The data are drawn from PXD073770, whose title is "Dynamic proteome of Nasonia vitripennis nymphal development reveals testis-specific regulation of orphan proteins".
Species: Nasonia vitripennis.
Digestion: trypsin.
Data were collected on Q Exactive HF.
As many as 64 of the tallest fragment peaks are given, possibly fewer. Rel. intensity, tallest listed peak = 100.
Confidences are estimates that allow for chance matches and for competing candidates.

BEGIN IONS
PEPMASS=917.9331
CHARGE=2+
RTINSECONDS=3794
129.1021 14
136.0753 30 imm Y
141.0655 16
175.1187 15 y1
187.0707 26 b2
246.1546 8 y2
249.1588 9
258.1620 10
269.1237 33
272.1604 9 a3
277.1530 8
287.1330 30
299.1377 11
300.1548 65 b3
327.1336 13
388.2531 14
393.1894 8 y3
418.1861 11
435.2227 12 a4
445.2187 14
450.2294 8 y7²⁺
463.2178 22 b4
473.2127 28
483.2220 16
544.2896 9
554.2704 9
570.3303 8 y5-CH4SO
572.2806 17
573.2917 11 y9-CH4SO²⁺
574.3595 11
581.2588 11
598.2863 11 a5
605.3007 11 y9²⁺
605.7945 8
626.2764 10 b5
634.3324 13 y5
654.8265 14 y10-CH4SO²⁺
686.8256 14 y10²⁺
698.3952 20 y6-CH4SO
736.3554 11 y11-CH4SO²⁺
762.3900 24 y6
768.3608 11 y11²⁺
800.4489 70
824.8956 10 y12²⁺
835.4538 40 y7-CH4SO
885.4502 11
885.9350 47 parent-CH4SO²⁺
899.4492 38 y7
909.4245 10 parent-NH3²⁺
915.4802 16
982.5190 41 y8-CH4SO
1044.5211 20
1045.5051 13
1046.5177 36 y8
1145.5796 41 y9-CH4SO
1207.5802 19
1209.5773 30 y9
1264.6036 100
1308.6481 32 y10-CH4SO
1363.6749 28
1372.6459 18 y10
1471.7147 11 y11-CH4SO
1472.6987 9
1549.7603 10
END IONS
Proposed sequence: GELYYYFHQQLM(ox)AR
Probability: 0.99
Modified residues: oxidation on M12 | Molecular formula: C85H119N21O23S | Monoisotopic mass: 1833.8508 Da | Precursor mass error: +0.4 ppm | Intensity explained: 55% | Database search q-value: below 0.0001 | Protein: Uncharacterized protein (A0A7M7TCF4) | Species: Nasonia vitripennis | Residues whose order the peaks leave open: G1-E2, Q10-L11
Looks chimeric with: GTQWVGYEDPESVQIK [z=2] - b3 287.1330, y3 388.2531, b4 473.2127, b5 572.2806, y7 800.4489, y8 915.4802, y9 1044.5211, y10 1207.5802, y11 1264.6036, y12 1363.6749